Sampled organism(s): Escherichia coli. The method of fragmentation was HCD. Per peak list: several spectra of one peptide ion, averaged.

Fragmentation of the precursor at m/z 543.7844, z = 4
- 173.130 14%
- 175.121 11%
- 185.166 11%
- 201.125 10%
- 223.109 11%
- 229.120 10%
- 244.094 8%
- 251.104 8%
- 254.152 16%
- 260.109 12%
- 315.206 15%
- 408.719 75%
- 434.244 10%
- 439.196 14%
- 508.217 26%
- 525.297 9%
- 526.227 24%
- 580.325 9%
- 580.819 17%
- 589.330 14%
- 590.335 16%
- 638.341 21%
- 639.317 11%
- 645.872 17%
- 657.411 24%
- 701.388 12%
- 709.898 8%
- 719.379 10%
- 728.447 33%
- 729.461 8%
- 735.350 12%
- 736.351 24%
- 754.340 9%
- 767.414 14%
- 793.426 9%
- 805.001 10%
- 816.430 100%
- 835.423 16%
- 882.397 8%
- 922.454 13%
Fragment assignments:
m/z 315.21: y3
m/z 525.30: y9^2+
m/z 589.33: y10^2+
m/z 645.87: y11^2+
m/z 709.90: y12^2+
m/z 767.41: y13^2+
m/z 439.20: b4
m/z 526.23: b5
m/z 639.32: b6
m/z 754.34: b7
m/z 882.40: b8
m/z 201.13: y2-NH3
m/z 580.33: y10-H2O^2+
m/z 580.82: y10-NH3^2+
m/z 701.39: y12-NH3^2+
m/z 508.22: b5-H2O
First choice: HSDVSLDQLQQALERHPAK 0.90
Formula: C92H150N30O31 | Monoisotopic mass: 2171.1083 Da | Residues whose order the peaks leave open: H1-V4, Q11-H16, P17-K19